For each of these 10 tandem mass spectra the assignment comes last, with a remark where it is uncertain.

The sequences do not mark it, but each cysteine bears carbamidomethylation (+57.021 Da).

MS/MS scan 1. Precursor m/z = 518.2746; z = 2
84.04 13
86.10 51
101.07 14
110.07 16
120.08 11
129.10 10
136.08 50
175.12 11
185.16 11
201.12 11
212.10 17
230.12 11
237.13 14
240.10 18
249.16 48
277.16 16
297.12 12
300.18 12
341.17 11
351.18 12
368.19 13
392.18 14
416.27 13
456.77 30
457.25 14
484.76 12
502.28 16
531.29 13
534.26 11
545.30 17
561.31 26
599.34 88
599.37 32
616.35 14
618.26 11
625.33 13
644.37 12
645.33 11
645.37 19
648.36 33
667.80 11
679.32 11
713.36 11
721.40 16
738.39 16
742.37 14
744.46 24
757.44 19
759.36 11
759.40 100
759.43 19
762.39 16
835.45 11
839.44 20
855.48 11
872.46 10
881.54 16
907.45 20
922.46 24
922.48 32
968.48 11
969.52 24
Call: IYDVEQLR (0.99)
Mods: none | Protein: Ras GTPase-activating-like protein IQGAP3 (IQGAP3, Q86VI3)
Explained peaks:
84.04 13 imm E-18
86.10 51 imm L/I
101.07 14 imm Q
110.07 16 unknown
120.08 11 unknown
129.10 10 unknown
136.08 50 imm Y
175.12 11 y1
185.16 11 unknown
201.12 11 unknown
212.10 17 unknown
230.12 11 unknown
237.13 14 unknown
240.10 18 unknown
249.16 48 a2
277.16 16 b2
297.12 12 unknown
300.18 12 unknown
341.17 11 unknown
351.18 12 unknown
368.19 13 unknown
392.18 14 b3
416.27 13 y3
456.77 30 unknown
457.25 14 unknown
484.76 12 unknown
502.28 16 unknown
531.29 13 unknown
534.26 11 unknown
545.30 17 y4
561.31 26 unknown
599.34 88 unknown
599.37 32 unknown
616.35 14 unknown
618.26 11 unknown
625.33 13 unknown
644.37 12 y5
645.33 11 unknown
645.37 19 unknown
648.36 33 unknown
667.80 11 unknown
679.32 11 unknown
713.36 11 unknown
721.40 16 unknown
738.39 16 unknown
742.37 14 y6-17
744.46 24 unknown
757.44 19 unknown
759.36 11 unknown
759.40 100 y6
759.43 19 unknown
762.39 16 unknown
835.45 11 unknown
839.44 20 unknown
855.48 11 unknown
872.46 10 unknown
881.54 16 unknown
907.45 20 unknown
922.46 24 y7
922.48 32 unknown
968.48 11 unknown
969.52 24 unknown

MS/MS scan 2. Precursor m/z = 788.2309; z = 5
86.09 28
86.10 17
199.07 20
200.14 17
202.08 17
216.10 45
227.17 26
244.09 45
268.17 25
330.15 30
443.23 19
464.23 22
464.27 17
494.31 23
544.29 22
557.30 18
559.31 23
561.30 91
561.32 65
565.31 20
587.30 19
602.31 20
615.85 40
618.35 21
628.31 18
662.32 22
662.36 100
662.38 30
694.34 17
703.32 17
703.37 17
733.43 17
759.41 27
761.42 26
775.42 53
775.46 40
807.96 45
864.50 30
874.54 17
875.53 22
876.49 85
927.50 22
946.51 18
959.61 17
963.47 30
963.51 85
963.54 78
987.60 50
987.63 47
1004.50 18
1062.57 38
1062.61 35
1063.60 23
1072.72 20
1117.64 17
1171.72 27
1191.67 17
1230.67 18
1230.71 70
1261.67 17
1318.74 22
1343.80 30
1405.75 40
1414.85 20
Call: NEPVDRPPVLLIANSQNILATYLSGAQVSTITPTSTR (0.90)
Mods: none | Protein: Prolow-density lipoprotein receptor-related protein 1 (LRP1, Q07954)
Explained peaks:
86.09 28 unknown
86.10 17 unknown
199.07 20 unknown
200.14 17 unknown
202.08 17 unknown
216.10 45 a2
227.17 26 unknown
244.09 45 b2
268.17 25 unknown
330.15 30 unknown
443.23 19 unknown
464.23 22 unknown
464.27 17 unknown
494.31 23 unknown
544.29 22 unknown
557.30 18 unknown
559.31 23 b10(2+)
561.30 91 y5
561.32 65 unknown
565.31 20 PVDRP internal
587.30 19 y11-17(2+)
602.31 20 unknown
615.85 40 b11(2+)
618.35 21 unknown
628.31 18 unknown
662.32 22 unknown
662.36 100 y6
662.38 30 unknown
694.34 17 unknown
703.32 17 unknown
703.37 17 y14(2+)
733.43 17 unknown
759.41 27 unknown
761.42 26 unknown
775.42 53 y7
775.46 40 unknown
807.96 45 unknown
864.50 30 unknown
874.54 17 unknown
875.53 22 unknown
876.49 85 y8
927.50 22 unknown
946.51 18 unknown
959.61 17 unknown
963.47 30 unknown
963.51 85 y9
963.54 78 unknown
987.60 50 unknown
987.63 47 unknown
1004.50 18 b9
1062.57 38 y10
1062.61 35 unknown
1063.60 23 unknown
1072.72 20 unknown
1117.64 17 unknown
1171.72 27 unknown
1191.67 17 unknown
1230.67 18 b11
1230.71 70 unknown
1261.67 17 y12
1318.74 22 unknown
1343.80 30 unknown
1405.75 40 y14
1414.85 20 unknown

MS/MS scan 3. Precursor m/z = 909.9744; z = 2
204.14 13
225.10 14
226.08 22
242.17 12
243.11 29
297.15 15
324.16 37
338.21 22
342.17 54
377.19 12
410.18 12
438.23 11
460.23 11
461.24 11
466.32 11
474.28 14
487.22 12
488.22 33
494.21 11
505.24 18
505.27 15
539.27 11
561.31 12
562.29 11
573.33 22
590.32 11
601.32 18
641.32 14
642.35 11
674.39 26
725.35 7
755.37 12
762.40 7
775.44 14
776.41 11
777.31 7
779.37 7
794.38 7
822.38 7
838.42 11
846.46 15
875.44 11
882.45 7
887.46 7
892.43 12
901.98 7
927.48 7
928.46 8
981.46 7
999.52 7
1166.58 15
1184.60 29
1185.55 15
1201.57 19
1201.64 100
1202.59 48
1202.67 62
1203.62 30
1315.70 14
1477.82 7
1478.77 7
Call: QNVYIPGSNATLTNAAGK (0.90)
Mods: none
Explained peaks:
204.14 13 y2
225.10 14 b2-18
226.08 22 b2-17
242.17 12 unknown
243.11 29 b2
297.15 15 unknown
324.16 37 unknown
338.21 22 unknown
342.17 54 unknown
377.19 12 unknown
410.18 12 unknown
438.23 11 unknown
460.23 11 unknown
461.24 11 unknown
466.32 11 unknown
474.28 14 unknown
487.22 12 unknown
488.22 33 b4-17
494.21 11 unknown
505.24 18 unknown
505.27 15 unknown
539.27 11 unknown
561.31 12 unknown
562.29 11 unknown
573.33 22 unknown
590.32 11 unknown
601.32 18 y13(2+)
641.32 14 unknown
642.35 11 unknown
674.39 26 y7
725.35 7 unknown
755.37 12 b7-17
762.40 7 unknown
775.44 14 y8
776.41 11 unknown
777.31 7 unknown
779.37 7 unknown
794.38 7 unknown
822.38 7 unknown
838.42 11 unknown
846.46 15 unknown
875.44 11 unknown
882.45 7 unknown
887.46 7 unknown
892.43 12 unknown
901.98 7 unknown
927.48 7 unknown
928.46 8 unknown
981.46 7 unknown
999.52 7 unknown
1166.58 15 unknown
1184.60 29 y13-17
1185.55 15 unknown
1201.57 19 unknown
1201.64 100 y13
1202.59 48 unknown
1202.67 62 unknown
1203.62 30 unknown
1315.70 14 unknown
1477.82 7 unknown
1478.77 7 unknown

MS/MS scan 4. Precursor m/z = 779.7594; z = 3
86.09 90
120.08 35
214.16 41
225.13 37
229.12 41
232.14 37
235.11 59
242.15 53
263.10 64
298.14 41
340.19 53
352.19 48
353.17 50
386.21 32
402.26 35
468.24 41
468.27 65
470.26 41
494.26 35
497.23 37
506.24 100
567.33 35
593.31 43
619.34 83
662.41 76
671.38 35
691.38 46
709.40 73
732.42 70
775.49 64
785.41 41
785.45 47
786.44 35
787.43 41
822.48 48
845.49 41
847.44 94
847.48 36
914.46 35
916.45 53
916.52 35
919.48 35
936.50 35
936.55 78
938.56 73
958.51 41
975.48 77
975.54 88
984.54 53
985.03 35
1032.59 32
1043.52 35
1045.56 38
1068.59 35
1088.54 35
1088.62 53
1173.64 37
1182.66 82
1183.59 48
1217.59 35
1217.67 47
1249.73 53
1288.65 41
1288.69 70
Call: QIQPLELNLAELQDLLCQAK (0.99)
Mods: only the fixed ones | Protein: Microtubule-actin cross-linking factor 1, isoforms 1/2/3/4/5 (MACF1, Q9UPN3)
Explained peaks:
86.09 90 imm L/I
120.08 35 unknown
214.16 41 unknown
225.13 37 unknown
229.12 41 unknown
232.14 37 unknown
235.11 59 unknown
242.15 53 b2
263.10 64 unknown
298.14 41 unknown
340.19 53 PLE internal
352.19 48 b3-18
353.17 50 unknown
386.21 32 unknown
402.26 35 unknown
468.24 41 unknown
468.27 65 unknown
470.26 41 LELN internal
494.26 35 unknown
497.23 37 unknown
506.24 100 y4
567.33 35 unknown
593.31 43 unknown
619.34 83 unknown
662.41 76 unknown
671.38 35 unknown
691.38 46 b6-18
709.40 73 b6
732.42 70 y6
775.49 64 unknown
785.41 41 unknown
785.45 47 unknown
786.44 35 unknown
787.43 41 unknown
822.48 48 b7
845.49 41 unknown
847.44 94 y7
847.48 36 unknown
914.46 35 unknown
916.45 53 unknown
916.52 35 unknown
919.48 35 b8-17
936.50 35 b8
936.55 78 unknown
938.56 73 unknown
958.51 41 unknown
975.48 77 y8
975.54 88 unknown
984.54 53 y17(2+)
985.03 35 unknown
1032.59 32 b9-17
1043.52 35 unknown
1045.56 38 unknown
1068.59 35 unknown
1088.54 35 unknown
1088.62 53 unknown
1173.64 37 unknown
1182.66 82 unknown
1183.59 48 unknown
1217.59 35 unknown
1217.67 47 unknown
1249.73 53 unknown
1288.65 41 y11
1288.69 70 unknown

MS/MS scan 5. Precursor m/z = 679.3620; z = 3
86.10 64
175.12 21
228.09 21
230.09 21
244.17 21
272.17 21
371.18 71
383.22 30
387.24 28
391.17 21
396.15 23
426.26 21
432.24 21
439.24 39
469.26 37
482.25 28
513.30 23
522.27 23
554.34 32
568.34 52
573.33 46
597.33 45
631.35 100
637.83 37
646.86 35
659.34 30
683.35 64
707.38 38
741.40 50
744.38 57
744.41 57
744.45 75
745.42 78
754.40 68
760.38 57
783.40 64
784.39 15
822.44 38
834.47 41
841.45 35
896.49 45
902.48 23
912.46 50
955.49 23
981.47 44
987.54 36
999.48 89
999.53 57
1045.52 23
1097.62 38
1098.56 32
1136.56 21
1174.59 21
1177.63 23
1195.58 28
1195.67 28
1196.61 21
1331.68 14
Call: CPLIFLPPVSGTADVFFR (0.90)
Mods: only the fixed ones | Protein: Maspardin (SPG21, Q9NZD8)
Explained peaks:
86.10 64 imm L/I
175.12 21 unknown
228.09 21 unknown
230.09 21 a2
244.17 21 unknown
272.17 21 unknown
371.18 71 b3
383.22 30 unknown
387.24 28 unknown
391.17 21 unknown
396.15 23 unknown
426.26 21 unknown
432.24 21 unknown
439.24 39 unknown
469.26 37 y3
482.25 28 unknown
513.30 23 unknown
522.27 23 unknown
554.34 32 unknown
568.34 52 unknown
573.33 46 unknown
597.33 45 unknown
631.35 100 unknown
637.83 37 y12-18(2+)
646.86 35 unknown
659.34 30 unknown
683.35 64 y5
707.38 38 unknown
741.40 50 unknown
744.38 57 unknown
744.41 57 b6
744.45 75 unknown
745.42 78 unknown
754.40 68 unknown
760.38 57 unknown
783.40 64 unknown
784.39 15 unknown
822.44 38 unknown
834.47 41 unknown
841.45 35 b7
896.49 45 unknown
902.48 23 unknown
912.46 50 y8
955.49 23 unknown
981.47 44 y9-18
987.54 36 unknown
999.48 89 y9
999.53 57 unknown
1045.52 23 unknown
1097.62 38 unknown
1098.56 32 y10
1136.56 21 unknown
1174.59 21 unknown
1177.63 23 unknown
1195.58 28 unknown
1195.67 28 unknown
1196.61 21 unknown
1331.68 14 unknown

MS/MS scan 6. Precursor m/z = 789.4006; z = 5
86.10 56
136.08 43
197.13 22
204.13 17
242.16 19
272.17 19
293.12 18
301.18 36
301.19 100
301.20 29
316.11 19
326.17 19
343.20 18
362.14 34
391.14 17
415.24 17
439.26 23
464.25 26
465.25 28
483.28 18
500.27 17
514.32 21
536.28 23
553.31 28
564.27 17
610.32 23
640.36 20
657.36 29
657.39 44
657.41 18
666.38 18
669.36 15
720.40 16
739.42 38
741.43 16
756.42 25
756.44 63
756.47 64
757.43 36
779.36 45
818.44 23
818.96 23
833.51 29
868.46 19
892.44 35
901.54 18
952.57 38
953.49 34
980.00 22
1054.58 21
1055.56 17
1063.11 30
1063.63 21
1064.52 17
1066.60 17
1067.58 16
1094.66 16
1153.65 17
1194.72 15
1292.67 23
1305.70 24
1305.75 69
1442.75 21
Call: KNPFGLVPVLENSQGQLIYESAITCEYLDEAYPGK (0.60) or anything else (0.40)
Explained peaks:
86.10 56 imm L/I
136.08 43 imm Y
197.13 22 unknown
204.13 17 y2
242.16 19 unknown
272.17 19 unknown
293.12 18 unknown
301.18 36 unknown
301.19 100 y3
301.20 29 unknown
316.11 19 unknown
326.17 19 unknown
343.20 18 unknown
362.14 34 unknown
391.14 17 unknown
415.24 17 PFGL internal
439.26 23 PVLE internal
464.25 26 y4
465.25 28 unknown
483.28 18 unknown
500.27 17 unknown
514.32 21 unknown
536.28 23 unknown
553.31 28 unknown
564.27 17 unknown
610.32 23 unknown
640.36 20 b6-17
657.36 29 unknown
657.39 44 unknown
657.41 18 unknown
666.38 18 unknown
669.36 15 unknown
720.40 16 unknown
739.42 38 b7-17
741.43 16 unknown
756.42 25 unknown
756.44 63 b7
756.47 64 unknown
757.43 36 unknown
779.36 45 y7
818.44 23 unknown
818.96 23 unknown
833.51 29 unknown
868.46 19 unknown
892.44 35 y8
901.54 18 unknown
952.57 38 b9
953.49 34 unknown
980.00 22 unknown
1054.58 21 unknown
1055.56 17 unknown
1063.11 30 unknown
1063.63 21 unknown
1064.52 17 unknown
1066.60 17 unknown
1067.58 16 unknown
1094.66 16 unknown
1153.65 17 unknown
1194.72 15 unknown
1292.67 23 unknown
1305.70 24 unknown
1305.75 69 unknown
1442.75 21 unknown

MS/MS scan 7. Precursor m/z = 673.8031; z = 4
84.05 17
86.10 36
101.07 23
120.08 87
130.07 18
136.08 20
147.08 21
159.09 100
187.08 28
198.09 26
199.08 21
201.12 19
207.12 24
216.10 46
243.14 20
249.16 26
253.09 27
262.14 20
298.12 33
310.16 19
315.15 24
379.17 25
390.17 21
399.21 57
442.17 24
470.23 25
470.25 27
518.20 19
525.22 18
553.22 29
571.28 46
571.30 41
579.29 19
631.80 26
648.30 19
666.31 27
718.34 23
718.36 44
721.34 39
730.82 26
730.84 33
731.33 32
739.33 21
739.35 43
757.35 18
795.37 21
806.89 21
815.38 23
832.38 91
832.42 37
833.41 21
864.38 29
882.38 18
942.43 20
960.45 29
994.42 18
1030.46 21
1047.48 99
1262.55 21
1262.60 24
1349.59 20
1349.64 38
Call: SSSQYIESFWQSSQSQNFTAHDK (0.99)
Mods: none | Protein: Torsin-1A-interacting protein 1 (TOR1AIP1, Q5JTV8)
Explained peaks:
84.05 17 unknown
86.10 36 imm L/I
101.07 23 unknown
120.08 87 imm F
130.07 18 unknown
136.08 20 unknown
147.08 21 a2
159.09 100 imm W
187.08 28 unknown
198.09 26 unknown
199.08 21 unknown
201.12 19 unknown
207.12 24 unknown
216.10 46 unknown
243.14 20 unknown
249.16 26 unknown
253.09 27 HD internal
262.14 20 y2
298.12 33 unknown
310.16 19 unknown
315.15 24 unknown
379.17 25 unknown
390.17 21 b4
399.21 57 y3
442.17 24 unknown
470.23 25 unknown
470.25 27 unknown
518.20 19 unknown
525.22 18 unknown
553.22 29 b5
571.28 46 y5
571.30 41 unknown
579.29 19 unknown
631.80 26 y11(2+)
648.30 19 b6-18
666.31 27 b6
718.34 23 unknown
718.36 44 y6
721.34 39 unknown
730.82 26 y13-17(2+)
730.84 33 unknown
731.33 32 unknown
739.33 21 y13(2+)
739.35 43 unknown
757.35 18 unknown
795.37 21 b7
806.89 21 unknown
815.38 23 y7-17
832.38 91 y7
832.42 37 unknown
833.41 21 unknown
864.38 29 b8-18
882.38 18 b8
942.43 20 y8-18
960.45 29 y8
994.42 18 unknown
1030.46 21 y9-17
1047.48 99 y9
1262.55 21 unknown
1262.60 24 y11
1349.59 20 y12
1349.64 38 unknown

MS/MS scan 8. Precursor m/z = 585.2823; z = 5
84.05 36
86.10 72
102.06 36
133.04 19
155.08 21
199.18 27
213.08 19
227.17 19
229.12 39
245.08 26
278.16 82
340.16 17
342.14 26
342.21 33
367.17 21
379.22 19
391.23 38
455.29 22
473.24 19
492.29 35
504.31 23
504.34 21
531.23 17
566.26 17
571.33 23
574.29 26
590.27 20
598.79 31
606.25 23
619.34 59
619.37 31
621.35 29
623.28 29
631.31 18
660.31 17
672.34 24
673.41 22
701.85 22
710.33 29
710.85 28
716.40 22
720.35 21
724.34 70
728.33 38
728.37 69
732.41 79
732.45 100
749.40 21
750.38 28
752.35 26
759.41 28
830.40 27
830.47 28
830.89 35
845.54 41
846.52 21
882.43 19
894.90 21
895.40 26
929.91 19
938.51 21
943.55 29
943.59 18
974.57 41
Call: GPEGPQGPPGHQGPPGPDECEILDIIMK (0.90)
Mods: only the fixed ones | Protein: Collagen alpha-1(VI) chain (COL6A1, P12109)
Explained peaks:
84.05 36 imm E-18
86.10 72 imm L/I
102.06 36 imm E
133.04 19 imm C(cam)
155.08 21 b2
199.18 27 unknown
213.08 19 unknown
227.17 19 unknown
229.12 39 unknown
245.08 26 unknown
278.16 82 y2
340.16 17 GPQG internal
342.14 26 unknown
342.21 33 ILD internal
367.17 21 unknown
379.22 19 unknown
391.23 38 y3
455.29 22 ILDI internal
473.24 19 unknown
492.29 35 unknown
504.31 23 unknown
504.34 21 unknown
531.23 17 unknown
566.26 17 b6
571.33 23 unknown
574.29 26 unknown
590.27 20 b13-17(2+)
598.79 31 b13(2+)
606.25 23 b7-17
619.34 59 y5
619.37 31 unknown
621.35 29 unknown
623.28 29 b7
631.31 18 unknown
660.31 17 unknown
672.34 24 unknown
673.41 22 unknown
701.85 22 unknown
710.33 29 unknown
710.85 28 unknown
716.40 22 unknown
720.35 21 b8
724.34 70 b16(2+)
728.33 38 unknown
728.37 69 unknown
732.41 79 unknown
732.45 100 y6
749.40 21 unknown
750.38 28 unknown
752.35 26 unknown
759.41 28 unknown
830.40 27 unknown
830.47 28 unknown
830.89 35 unknown
845.54 41 y7
846.52 21 unknown
882.43 19 unknown
894.90 21 b19(2+)
895.40 26 b19(2+) M+1
929.91 19 unknown
938.51 21 unknown
943.55 29 unknown
943.59 18 unknown
974.57 41 y8

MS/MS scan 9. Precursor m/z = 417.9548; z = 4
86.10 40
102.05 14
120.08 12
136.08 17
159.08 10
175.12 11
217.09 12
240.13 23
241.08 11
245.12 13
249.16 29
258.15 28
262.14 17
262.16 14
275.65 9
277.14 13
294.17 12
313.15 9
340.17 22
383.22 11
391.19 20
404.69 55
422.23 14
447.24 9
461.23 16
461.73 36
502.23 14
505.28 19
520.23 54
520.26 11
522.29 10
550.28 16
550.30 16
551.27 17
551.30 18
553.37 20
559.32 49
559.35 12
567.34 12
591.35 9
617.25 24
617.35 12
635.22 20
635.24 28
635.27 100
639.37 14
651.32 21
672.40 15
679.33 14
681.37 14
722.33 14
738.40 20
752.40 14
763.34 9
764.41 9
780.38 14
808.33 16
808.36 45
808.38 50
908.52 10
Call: RHQGAEELLDEESR (0.99)
Mods: none | Protein: Coiled-coil domain-containing protein 93 (CCDC93, Q567U6)
Explained peaks:
86.10 40 imm L/I
102.05 14 imm E
120.08 12 unknown
136.08 17 unknown
159.08 10 unknown
175.12 11 y1
217.09 12 unknown
240.13 23 unknown
241.08 11 unknown
245.12 13 y2-17
249.16 29 unknown
258.15 28 unknown
262.14 17 unknown
262.16 14 unknown
275.65 9 b5(2+)
277.14 13 b2-17
294.17 12 unknown
313.15 9 unknown
340.17 22 b6(2+)
383.22 11 unknown
391.19 20 y3
404.69 55 b7(2+)
422.23 14 b3
447.24 9 unknown
461.23 16 b8(2+)
461.73 36 unknown
502.23 14 y4-18
505.28 19 unknown
520.23 54 y4
520.26 11 unknown
522.29 10 a5
550.28 16 b5
550.30 16 unknown
551.27 17 y9-18(2+)
551.30 18 unknown
553.37 20 unknown
559.32 49 unknown
559.35 12 unknown
567.34 12 unknown
591.35 9 unknown
617.25 24 y5-18
617.35 12 unknown
635.22 20 unknown
635.24 28 unknown
635.27 100 y5
639.37 14 unknown
651.32 21 unknown
672.40 15 unknown
679.33 14 b6
681.37 14 unknown
722.33 14 unknown
738.40 20 unknown
752.40 14 unknown
763.34 9 unknown
764.41 9 unknown
780.38 14 unknown
808.33 16 unknown
808.36 45 b7
808.38 50 unknown
908.52 10 unknown

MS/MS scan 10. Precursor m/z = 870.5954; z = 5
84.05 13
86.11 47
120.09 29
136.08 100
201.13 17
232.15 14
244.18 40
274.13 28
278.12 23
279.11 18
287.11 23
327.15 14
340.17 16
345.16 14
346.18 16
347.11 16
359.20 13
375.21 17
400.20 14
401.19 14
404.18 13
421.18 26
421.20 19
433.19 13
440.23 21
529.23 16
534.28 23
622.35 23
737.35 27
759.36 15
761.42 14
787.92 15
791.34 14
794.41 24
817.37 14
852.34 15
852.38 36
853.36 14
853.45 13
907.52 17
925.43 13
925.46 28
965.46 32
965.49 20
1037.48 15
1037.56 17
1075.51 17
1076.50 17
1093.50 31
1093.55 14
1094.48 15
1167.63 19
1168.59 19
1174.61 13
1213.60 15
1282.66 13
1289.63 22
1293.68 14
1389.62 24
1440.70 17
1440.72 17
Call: ALCEGPYDYDGYNYLEYNADLFQAITDHYIQVLNCK (0.60) or anything else (0.40)
Explained peaks:
84.05 13 unknown
86.11 47 unknown
120.09 29 unknown
136.08 100 unknown
201.13 17 unknown
232.15 14 unknown
244.18 40 unknown
274.13 28 unknown
278.12 23 unknown
279.11 18 unknown
287.11 23 unknown
327.15 14 b3-18
340.17 16 unknown
345.16 14 b3
346.18 16 unknown
347.11 16 unknown
359.20 13 unknown
375.21 17 unknown
400.20 14 unknown
401.19 14 unknown
404.18 13 unknown
421.18 26 y3
421.20 19 unknown
433.19 13 unknown
440.23 21 unknown
529.23 16 unknown
534.28 23 unknown
622.35 23 unknown
737.35 27 unknown
759.36 15 unknown
761.42 14 unknown
787.92 15 unknown
791.34 14 b7
794.41 24 unknown
817.37 14 unknown
852.34 15 unknown
852.38 36 unknown
853.36 14 unknown
853.45 13 unknown
907.52 17 unknown
925.43 13 unknown
925.46 28 y15(2+)
965.46 32 unknown
965.49 20 unknown
1037.48 15 unknown
1037.56 17 y8
1075.51 17 unknown
1076.50 17 unknown
1093.50 31 unknown
1093.55 14 unknown
1094.48 15 unknown
1167.63 19 unknown
1168.59 19 unknown
1174.61 13 y9
1213.60 15 y20(2+)
1282.66 13 unknown
1289.63 22 y10
1293.68 14 unknown
1389.62 24 unknown
1440.70 17 unknown
1440.72 17 unknown

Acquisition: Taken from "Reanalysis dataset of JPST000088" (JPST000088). Species of origin: Homo sapiens. Peptides were generated by digestion with trypsin. The measurements were made on TripleTOF 5600.